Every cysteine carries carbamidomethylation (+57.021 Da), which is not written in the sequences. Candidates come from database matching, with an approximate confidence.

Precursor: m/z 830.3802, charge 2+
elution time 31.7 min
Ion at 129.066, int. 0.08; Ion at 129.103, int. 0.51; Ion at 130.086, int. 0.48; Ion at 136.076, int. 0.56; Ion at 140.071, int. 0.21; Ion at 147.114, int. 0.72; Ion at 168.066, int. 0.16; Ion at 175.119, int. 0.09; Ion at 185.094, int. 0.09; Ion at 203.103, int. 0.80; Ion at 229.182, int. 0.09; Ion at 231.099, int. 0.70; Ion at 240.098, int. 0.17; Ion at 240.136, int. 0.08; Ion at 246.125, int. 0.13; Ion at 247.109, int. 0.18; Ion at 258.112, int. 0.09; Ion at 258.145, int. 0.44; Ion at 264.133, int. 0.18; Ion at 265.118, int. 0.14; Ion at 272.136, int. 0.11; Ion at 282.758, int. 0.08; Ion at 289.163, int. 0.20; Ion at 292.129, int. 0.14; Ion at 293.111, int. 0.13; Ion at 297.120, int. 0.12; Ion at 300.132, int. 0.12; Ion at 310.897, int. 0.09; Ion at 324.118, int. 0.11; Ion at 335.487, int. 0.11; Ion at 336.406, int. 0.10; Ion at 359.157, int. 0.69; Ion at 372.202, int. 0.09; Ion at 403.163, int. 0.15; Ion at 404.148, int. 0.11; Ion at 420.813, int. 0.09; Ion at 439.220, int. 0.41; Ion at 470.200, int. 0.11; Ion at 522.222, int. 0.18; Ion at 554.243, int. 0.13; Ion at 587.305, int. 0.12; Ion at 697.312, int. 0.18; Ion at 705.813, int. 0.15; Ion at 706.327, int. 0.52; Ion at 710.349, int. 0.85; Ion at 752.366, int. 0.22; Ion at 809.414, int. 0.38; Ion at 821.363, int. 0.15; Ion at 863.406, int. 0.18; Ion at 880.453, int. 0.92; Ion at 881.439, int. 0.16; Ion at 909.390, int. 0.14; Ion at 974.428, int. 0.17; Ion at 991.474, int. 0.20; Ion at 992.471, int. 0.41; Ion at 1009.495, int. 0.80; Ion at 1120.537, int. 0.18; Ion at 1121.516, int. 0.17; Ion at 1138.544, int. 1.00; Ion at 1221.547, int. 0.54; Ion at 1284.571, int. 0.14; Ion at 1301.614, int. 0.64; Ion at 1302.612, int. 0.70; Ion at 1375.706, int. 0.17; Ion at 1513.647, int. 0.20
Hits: {"TEQYEEAVRDYEK": "99%"}
Mods: none
Molecular formula: C71H106N18O28
Calculated mass: 1658.7424 Da
Share of listed intensity explained: 76%
Cleavages seen: 10 of 12
Source protein: DnaJ homolog subfamily C member 7 (DNAJC7, Q99615)
Organism: Homo sapiens
Neutral mass: 1658.746 Da
Order not shown by the fragments: T1-E2, Y11-E12
Peak identities:
147.11  y1
439.22  y3
554.24  y4
710.35  y5
809.41  y6
880.45  y7
1009.50  y8
1138.54  y9
1301.61  y10
231.10  b2
359.16  b3
522.22  b4
1221.55  b10
1513.65  b12
129.10  y1-H2O
130.09  y1-NH3
258.15  y2-H2O
991.47  y8-H2O
992.47  y8-NH3
1120.54  y9-H2O
1121.52  y9-NH3
1284.57  y10-NH3
706.33  y11-H2O(2+)
203.10  a2
264.13  int(QY-CO)
265.12  int(YE-CO)
272.14  int(RD)
292.13  int(QY)
293.11  int(YE)
136.08  immonium Y
1302.61  y10 M+1

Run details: Sample origin: Homo sapiens. Ion dissociation was performed by HCD.